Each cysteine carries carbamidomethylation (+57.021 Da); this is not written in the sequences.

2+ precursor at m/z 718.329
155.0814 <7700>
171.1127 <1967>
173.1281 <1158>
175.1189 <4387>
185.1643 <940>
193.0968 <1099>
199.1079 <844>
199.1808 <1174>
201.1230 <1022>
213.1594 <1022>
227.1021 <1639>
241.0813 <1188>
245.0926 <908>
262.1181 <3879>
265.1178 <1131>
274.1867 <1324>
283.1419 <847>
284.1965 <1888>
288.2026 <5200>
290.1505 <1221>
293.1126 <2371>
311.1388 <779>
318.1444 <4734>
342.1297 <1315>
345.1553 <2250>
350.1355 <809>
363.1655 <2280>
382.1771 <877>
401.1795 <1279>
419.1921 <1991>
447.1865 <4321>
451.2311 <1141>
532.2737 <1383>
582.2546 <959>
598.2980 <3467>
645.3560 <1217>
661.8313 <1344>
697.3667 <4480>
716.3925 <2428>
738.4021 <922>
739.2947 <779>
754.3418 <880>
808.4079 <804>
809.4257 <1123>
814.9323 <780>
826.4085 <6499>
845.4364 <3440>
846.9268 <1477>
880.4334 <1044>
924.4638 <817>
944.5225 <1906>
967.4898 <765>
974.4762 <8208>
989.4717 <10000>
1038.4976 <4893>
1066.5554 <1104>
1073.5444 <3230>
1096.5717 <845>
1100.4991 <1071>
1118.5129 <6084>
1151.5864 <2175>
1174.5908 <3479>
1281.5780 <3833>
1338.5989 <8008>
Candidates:
1) PGYEYEVFFER | 99%
Mods: none; Elemental formula: C69H90N14O20; Calculated mass: 1434.6456 Da; Cleavages seen: 9 of 10; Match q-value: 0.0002; Protein's organism: Aquifex aeolicus
Peak assignments: 175.1189 is y1; 451.2311 is y3; 598.2980 is y4; 697.3667 is y5; 826.4085 is y6; 989.4717 is y7; 1118.5129 is y8; 1281.5780 is y9; 1338.5989 is y10; 155.0814 is b2; 318.1444 is b3; 447.1865 is b4; 739.2947 is b6; 1100.4991 is y8-H2O; 290.1505 is a3; 419.1921 is a4; 265.1178 is internal-YE-CO; 293.1126 is internal-YE; 350.1355 is internal-GYE

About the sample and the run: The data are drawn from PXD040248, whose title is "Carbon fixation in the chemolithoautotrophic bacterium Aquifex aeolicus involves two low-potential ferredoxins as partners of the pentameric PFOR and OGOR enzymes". The sample derives from Aquifex aeolicus. The sample: strain: VF5; material: cells; medium: SME mineral medium with thiosulfate under H2/CO2; time: late exponential phase; extract: total protein extract (5% SDS), S-Trap digestion. The proteins underwent trypsin digestion. The fragmentation method was HCD, and the measurements were made on Q Exactive.